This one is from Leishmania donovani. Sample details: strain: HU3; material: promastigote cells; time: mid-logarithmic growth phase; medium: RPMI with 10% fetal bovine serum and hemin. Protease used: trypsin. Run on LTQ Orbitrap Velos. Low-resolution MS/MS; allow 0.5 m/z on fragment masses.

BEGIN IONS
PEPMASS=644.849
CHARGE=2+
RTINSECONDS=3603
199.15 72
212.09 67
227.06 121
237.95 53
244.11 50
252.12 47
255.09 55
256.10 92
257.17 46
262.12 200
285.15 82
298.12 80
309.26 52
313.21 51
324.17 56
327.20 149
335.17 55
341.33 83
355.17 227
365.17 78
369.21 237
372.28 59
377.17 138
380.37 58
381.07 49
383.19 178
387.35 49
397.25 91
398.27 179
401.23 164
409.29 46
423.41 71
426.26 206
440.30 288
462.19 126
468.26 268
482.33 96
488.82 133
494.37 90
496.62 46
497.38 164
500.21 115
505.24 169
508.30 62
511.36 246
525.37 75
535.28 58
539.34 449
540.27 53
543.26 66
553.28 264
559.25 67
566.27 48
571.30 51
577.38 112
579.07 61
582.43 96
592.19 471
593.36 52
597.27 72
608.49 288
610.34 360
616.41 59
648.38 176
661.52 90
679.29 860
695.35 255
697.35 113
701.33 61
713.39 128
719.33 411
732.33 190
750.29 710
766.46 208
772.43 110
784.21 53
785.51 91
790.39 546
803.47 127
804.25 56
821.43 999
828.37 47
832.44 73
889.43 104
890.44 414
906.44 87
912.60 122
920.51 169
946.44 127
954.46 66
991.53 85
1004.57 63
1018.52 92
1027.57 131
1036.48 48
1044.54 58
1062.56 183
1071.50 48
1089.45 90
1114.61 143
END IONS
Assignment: ILAAVAASSQDSR - 99%
Modified residues: none | Chemical formula: C53H93N17O20 | Theoretical neutral mass: 1287.6783 Da | Cleavages seen: 11 of 12 | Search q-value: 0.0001 | Residues whose order the peaks leave open: none
Explained peaks: 821.43 (y8) | 679.29 (y6) | 750.29 (y7) | 592.19 (y5) | 539.34 (b6) | 610.34 (b7) | 440.30 (a5) | 468.26 (b5) | 511.36 (a6) | 369.21 (b4) | 766.46 (b9-H2O) | 262.12 (y2) | 732.33 (y7-H2O) | 1062.56 (y11) | 505.24 (y4) | 920.51 (y9) | 1114.61 (b12) | 377.17 (y3) | 1027.57 (b11) | 912.60 (b10) | 227.06 (b2) | 697.35 (b8) | 991.53 (y10) | 298.12 (b3) | 199.15 (a2) | 1044.54 (y11-H2O) | 540.27 (b6 isotope) | 593.36 (y5 isotope) | 244.11 (y2-H2O)